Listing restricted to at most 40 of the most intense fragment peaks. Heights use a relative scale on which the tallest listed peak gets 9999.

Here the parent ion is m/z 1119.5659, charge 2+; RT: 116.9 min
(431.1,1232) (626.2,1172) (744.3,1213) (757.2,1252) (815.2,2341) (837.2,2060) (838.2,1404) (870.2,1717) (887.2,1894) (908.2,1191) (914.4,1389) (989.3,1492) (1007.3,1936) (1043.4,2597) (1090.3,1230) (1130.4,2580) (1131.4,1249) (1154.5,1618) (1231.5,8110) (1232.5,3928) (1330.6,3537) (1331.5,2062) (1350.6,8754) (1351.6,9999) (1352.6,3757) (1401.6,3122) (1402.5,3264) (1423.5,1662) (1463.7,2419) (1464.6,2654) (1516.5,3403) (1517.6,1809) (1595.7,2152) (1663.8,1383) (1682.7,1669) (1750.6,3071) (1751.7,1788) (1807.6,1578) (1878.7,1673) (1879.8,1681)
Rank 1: PYVGASFDAVTSEVAEALGLNK, probability 0.99
Modifications: none; Formula: C100H156N24O34; Theoretical neutral mass: 2237.1216 Da; Precursor error: -1.9 ppm; Intensity explained: 62%; Backbone bonds with an ion: 13 of 21; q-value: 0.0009; Precursor neutral mass: 2237.117 Da
Explained peaks:
(431.1,1232)(y4) (626.2,1172)(n/a) (744.3,1213)(y7) (757.2,1252)(n/a) (815.2,2341)(y8) (837.2,2060)(b8) (838.2,1404)(b8 iso1) (870.2,1717)(n/a) (887.2,1894)(n/a) (908.2,1191)(b9) (914.4,1389)(y9) (989.3,1492)(b10-H2O) (1007.3,1936)(b10) (1043.4,2597)(y10) (1090.3,1230)(b11-H2O) (1130.4,2580)(y11) (1131.4,1249)(y11 iso1) (1154.5,1618)(n/a) (1231.5,8110)(y12) (1232.5,3928)(y12 iso1) (1330.6,3537)(y13) (1331.5,2062)(y13 iso1) (1350.6,8754)(n/a) (1351.6,9999)(n/a) (1352.6,3757)(n/a) (1401.6,3122)(y14) (1402.5,3264)(y14 iso1) (1423.5,1662)(b14) (1463.7,2419)(n/a) (1464.6,2654)(n/a) (1516.5,3403)(y15) (1517.6,1809)(y15 iso1) (1595.7,2152)(n/a) (1663.8,1383)(y16) (1682.7,1669)(n/a) (1750.6,3071)(y17) (1751.7,1788)(y17 iso1) (1807.6,1578)(b18) (1878.7,1673)(y19) (1879.8,1681)(y19 iso1)

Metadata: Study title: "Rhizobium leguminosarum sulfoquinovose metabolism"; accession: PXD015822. Sample source (organism): Rhizobium cf. leguminosarum. Digestion enzyme: trypsin. The spectra come from LTQ Orbitrap Elite, and fragmentation was by CID. Expect fragment mass errors of up to 0.5 m/z.